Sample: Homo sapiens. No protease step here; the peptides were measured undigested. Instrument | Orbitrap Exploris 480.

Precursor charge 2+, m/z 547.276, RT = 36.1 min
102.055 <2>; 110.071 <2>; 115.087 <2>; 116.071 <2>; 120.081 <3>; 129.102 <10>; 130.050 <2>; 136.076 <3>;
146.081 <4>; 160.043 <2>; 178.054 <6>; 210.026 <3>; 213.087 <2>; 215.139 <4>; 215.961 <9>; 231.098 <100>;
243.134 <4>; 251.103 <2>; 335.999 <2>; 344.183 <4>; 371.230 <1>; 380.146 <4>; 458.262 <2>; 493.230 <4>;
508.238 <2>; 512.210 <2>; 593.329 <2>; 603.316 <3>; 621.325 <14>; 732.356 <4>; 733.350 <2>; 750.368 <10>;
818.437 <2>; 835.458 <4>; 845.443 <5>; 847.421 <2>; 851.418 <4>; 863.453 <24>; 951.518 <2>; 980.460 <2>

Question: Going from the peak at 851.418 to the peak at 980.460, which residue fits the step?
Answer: The interval measures 129.042 and matches glutamate (E), residue mass 129.043.

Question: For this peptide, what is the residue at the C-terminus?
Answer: Aspartate, symbol D.

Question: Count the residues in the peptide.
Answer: Its length is 9 residues.

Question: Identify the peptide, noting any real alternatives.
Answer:
- LEKSYELPD [confident]

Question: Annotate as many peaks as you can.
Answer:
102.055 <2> Imm-E; 110.071 <2> unassigned; 115.087 <2> unassigned; 116.071 <2> unassigned; 120.081 <3> unassigned; 129.102 <10> unassigned; 130.050 <2> unassigned; 136.076 <3> Imm-Y;
146.081 <4> unassigned; 160.043 <2> unassigned; 178.054 <6> unassigned; 210.026 <3> unassigned; 213.087 <2> y2-H2O; 215.139 <4> a2; 215.961 <9> unassigned; 231.098 <100> y2;
243.134 <4> b2; 251.103 <2> internal SY; 335.999 <2> unassigned; 344.183 <4> y3; 371.230 <1> b3; 380.146 <4> internal SYE; 458.262 <2> b4; 493.230 <4> internal SYEL;
508.238 <2> internal EKSY; 512.210 <2> unassigned; 593.329 <2> a5; 603.316 <3> b5-H2O; 621.325 <14> b5; 732.356 <4> b6-H2O; 733.350 <2> unassigned; 750.368 <10> b6;
818.437 <2> unassigned; 835.458 <4> a7; 845.443 <5> b7-H2O; 847.421 <2> unassigned; 851.418 <4> y7; 863.453 <24> b7; 951.518 <2> unassigned; 980.460 <2> y8

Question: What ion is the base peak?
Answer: Identity of m/z 231.098: y2 - the last 2 residues (PD), charge 1+.

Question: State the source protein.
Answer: Actin, cytoplasmic 2 (ACTG1, P63261), residues 236 to 244; the same sequence is also encoded elsewhere (other genes: 9).

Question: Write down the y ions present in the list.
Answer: y2, y3, y7 and y8.

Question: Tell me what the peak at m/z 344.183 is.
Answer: Ion y3 is the peak at m/z 344.183: the last 3 residues (LPD), charge 1+.